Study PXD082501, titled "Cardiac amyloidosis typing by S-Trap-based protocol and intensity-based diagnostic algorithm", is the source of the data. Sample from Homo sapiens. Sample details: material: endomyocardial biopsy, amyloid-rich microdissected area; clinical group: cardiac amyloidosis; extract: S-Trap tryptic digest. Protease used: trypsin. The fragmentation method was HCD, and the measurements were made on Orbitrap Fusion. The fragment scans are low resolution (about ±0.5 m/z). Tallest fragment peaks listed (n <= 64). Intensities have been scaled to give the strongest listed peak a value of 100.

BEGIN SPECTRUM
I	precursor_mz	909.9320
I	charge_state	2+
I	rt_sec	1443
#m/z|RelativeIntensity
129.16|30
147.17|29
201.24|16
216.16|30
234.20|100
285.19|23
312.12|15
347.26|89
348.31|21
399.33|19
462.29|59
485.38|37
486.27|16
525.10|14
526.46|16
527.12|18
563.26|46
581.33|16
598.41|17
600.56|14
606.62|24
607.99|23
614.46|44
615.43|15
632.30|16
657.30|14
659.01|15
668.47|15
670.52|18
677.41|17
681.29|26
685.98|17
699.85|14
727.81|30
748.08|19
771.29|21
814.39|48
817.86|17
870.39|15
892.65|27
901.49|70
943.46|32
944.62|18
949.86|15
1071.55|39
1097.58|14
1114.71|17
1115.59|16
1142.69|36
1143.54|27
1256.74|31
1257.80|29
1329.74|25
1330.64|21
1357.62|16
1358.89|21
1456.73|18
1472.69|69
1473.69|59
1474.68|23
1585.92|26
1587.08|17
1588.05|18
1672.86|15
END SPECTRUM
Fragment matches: 129.16 (a1 or y1-H2O), 147.17 (y1), 216.16 (y2-H2O), 234.20 (y2), 285.19 (b2), 347.26 (y3), 462.29 (y4), 485.38 (b4), 486.27 (b4+i), 563.26 (y5), 614.46 (b5), 615.43 (b5+i), 657.30 (a6), 659.01 (y12-H2O²⁺), 677.41 (y6), 814.39 (b7), 943.46 (b8), 944.62 (b8+i), 1071.55 (b9), 1142.69 (b10), 1143.54 (b10+i), 1256.74 (b11), 1257.80 (b11+i), 1357.62 (b12), 1472.69 (b13), 1473.69 (b13+i), 1672.86 (b15)
Peptide call: RQAEEAEEQANTN(deam)LSK
ID confidence: 99%
Modified residues: deamidation on N13
Precursor error: +5.7 ppm
Explained intensity: 57%
Residues whose order the peaks leave open: R1-Q2, A3-E4, A6-E7